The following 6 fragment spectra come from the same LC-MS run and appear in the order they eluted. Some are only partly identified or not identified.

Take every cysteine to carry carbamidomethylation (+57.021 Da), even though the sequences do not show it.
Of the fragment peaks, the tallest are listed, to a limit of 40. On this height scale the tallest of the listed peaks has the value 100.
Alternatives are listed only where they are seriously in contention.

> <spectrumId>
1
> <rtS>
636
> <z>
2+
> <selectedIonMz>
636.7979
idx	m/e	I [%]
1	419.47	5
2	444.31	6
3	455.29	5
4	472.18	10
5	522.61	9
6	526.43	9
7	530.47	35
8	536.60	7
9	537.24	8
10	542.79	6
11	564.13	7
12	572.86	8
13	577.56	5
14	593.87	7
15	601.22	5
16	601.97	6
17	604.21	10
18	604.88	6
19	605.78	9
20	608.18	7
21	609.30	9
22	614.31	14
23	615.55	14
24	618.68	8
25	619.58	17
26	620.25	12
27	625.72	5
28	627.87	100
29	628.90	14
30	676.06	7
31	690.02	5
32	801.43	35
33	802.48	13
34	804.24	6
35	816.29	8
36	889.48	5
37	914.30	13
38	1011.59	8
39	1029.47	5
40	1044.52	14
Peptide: AGTEICN[+0.9840]GGPAPK
Estimated probability: 98%
Fragment matches:
444.31	a5
472.18	b5
522.61	y10++
526.43	y6
572.86	y11++
601.22	y12++
614.31	b6-H2O
627.87	prec-H2O++
801.43	y8
802.48	y8 13C
804.24	b8
914.30	y9
1011.59	b11-H2O
1029.47	b11

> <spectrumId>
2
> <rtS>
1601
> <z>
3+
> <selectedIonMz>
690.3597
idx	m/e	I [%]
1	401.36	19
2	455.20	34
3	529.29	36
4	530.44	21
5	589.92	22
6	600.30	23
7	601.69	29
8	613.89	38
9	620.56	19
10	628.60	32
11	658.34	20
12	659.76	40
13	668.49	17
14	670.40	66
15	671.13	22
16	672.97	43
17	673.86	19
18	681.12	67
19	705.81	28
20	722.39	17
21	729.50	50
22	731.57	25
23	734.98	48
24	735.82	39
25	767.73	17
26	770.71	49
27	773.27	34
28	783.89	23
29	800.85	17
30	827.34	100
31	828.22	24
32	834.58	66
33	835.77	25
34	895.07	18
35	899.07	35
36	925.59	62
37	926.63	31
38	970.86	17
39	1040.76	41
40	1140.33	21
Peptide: LEQAVRLETGELEAQEPR via the M+1 peak
Estimated probability: 40%
Competing matches: something else (60%)
Fragment matches:
401.36	y3
529.29	y4
600.30	y5
613.89	b11++
670.40	b12++
729.50	y6
734.98	b13++
770.71	b14++
834.58	b15++
899.07	b16++
1040.76	b9

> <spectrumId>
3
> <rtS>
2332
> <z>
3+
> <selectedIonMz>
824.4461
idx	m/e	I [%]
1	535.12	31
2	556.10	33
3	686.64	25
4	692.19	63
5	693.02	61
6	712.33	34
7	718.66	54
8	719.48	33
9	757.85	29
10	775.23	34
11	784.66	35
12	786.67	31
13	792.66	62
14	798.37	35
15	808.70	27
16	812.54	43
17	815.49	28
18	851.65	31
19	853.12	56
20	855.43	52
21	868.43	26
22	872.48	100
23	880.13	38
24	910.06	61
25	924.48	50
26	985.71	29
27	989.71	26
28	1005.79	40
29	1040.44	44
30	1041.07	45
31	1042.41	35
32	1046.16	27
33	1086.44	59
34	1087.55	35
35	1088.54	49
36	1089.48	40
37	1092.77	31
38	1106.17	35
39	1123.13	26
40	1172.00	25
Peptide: IRGQEKGPGYPQAEALLAEAMLK via the M+1 peak
Estimated probability: 40%
Competing matches: IRGQ[+0.9840]EKGPGYPQAEALLAEAMLK (5%); IR[+0.9840]GQEKGPGYPQAEALLAEAMLK (5%); something else (50%)
Fragment matches (top candidate):
712.33	b6
775.23	y7
786.67	y22+++
851.65	y16++
880.13	y17++
1040.44	b20++
1086.44	b10
1087.55	b10 13C
1088.54	y10
1089.48	y10 13C
1106.17	b21++

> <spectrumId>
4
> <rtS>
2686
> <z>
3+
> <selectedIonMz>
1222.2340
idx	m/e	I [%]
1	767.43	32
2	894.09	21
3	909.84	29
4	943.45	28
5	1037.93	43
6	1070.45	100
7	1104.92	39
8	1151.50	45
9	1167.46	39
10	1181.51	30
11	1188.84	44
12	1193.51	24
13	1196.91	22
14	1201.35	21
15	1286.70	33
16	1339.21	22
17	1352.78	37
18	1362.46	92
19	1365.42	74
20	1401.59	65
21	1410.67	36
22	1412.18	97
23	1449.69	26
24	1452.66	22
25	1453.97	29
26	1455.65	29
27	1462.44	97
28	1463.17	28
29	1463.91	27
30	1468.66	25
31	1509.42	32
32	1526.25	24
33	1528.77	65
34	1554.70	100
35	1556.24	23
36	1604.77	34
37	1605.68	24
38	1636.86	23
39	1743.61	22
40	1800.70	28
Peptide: VLEDVGKTTPQYMEGMEQ[+0.9840]VFEQCQQFEEKR
Estimated probability: 30%
Competing matches: VLEDVGKTTPQYMEGMEQVFEQCQQFEEKR via the M+1 peak (25%); VLEDVGKTTPQ[+0.9840]YMEGMEQVFEQCQQFEEKR (10%); VLEDVGKTTPQYMEGMEQVFEQ[+0.9840]CQQFEEKR (5%); something else (30%)
Fragment matches (top candidate):
943.45	b9
1037.93	y16++
1070.45	y26+++
1151.50	y28+++ or b11-NH3
1167.46	y18++
1412.18	y22++
1453.97	y23-H2O++ or y23-NH3++
1462.44	y23++ or b13
1528.77	y11
1604.77	y26++

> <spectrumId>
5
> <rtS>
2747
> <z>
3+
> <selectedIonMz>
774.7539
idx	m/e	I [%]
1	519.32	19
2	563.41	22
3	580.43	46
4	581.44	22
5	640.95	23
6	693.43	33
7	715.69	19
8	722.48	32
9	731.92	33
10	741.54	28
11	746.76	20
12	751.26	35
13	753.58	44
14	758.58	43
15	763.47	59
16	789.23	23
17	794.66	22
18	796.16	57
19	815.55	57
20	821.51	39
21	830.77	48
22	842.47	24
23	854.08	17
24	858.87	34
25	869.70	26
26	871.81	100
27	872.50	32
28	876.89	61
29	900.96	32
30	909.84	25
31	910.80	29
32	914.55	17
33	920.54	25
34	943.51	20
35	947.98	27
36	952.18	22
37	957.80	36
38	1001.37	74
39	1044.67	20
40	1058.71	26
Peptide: LLEFN[+0.9840]QGKLPFAAAQIGNSFR
Estimated probability: 50%
Competing matches: LLEFNQ[+0.9840]GKLPFAAAQIGNSFR (30%); something else (20%)
Same sequence; the site is what is uncertain.
Fragment matches (top candidate):
580.43	y5
581.44	y5 13C
693.43	y6
789.23	y15++
815.55	b15++
821.51	y7
900.96	b17++
910.80	y17++
914.55	b8-NH3
957.80	b18++
1001.37	b19++
1044.67	b9

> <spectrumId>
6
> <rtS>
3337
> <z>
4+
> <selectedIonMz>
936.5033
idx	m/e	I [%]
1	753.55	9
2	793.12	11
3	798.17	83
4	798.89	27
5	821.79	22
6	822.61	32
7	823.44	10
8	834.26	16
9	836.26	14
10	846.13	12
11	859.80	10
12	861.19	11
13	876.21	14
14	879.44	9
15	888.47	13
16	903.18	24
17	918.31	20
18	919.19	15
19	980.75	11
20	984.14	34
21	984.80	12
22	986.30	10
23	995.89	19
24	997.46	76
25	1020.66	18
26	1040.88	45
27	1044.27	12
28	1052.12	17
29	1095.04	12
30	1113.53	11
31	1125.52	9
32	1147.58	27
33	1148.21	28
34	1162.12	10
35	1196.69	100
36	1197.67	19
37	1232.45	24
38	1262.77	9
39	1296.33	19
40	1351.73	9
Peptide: LFISYEPSTLEAPQQAPALTDLTREELLAQIQR via the M+1 peak
Estimated probability: 15%
Competing matches: LFISYEPSTLEAPQQ[+0.9840]APALTDLTREELLAQIQR (5%); LFISYEPSTLEAPQ[+0.9840]QAPALTDLTREELLAQIQR (5%); something else (75%)
Fragment matches (top candidate):
753.55	b6
793.12	y13++
798.17	y21+++
821.79	y22+++
888.47	b16++
984.14	y17++
997.46	y27+++
1147.58	y20++
1296.33	y23++
1351.73	b12

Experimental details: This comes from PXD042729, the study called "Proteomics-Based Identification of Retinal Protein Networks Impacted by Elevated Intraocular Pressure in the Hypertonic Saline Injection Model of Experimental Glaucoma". Sampled organism(s): Rattus norvegicus. The study asks how elevated intraocular pressure changes the retina proteome in a rat model of glaucoma. Ocular hypertension was induced in male retired breeder Brown Norway rats by hypertonic saline injection into an episcleral vein, and retinae were collected three weeks later. These were compared with normotensive control retinae by label-free shotgun proteomics, with selected proteins verified by targeted PRM. The sample: strain: Brown Norway; material: retina. Proteins were subjected to digestion with trypsin. Measured on LTQ Orbitrap Velos. Fragment m/z values are accurate only to about 0.5.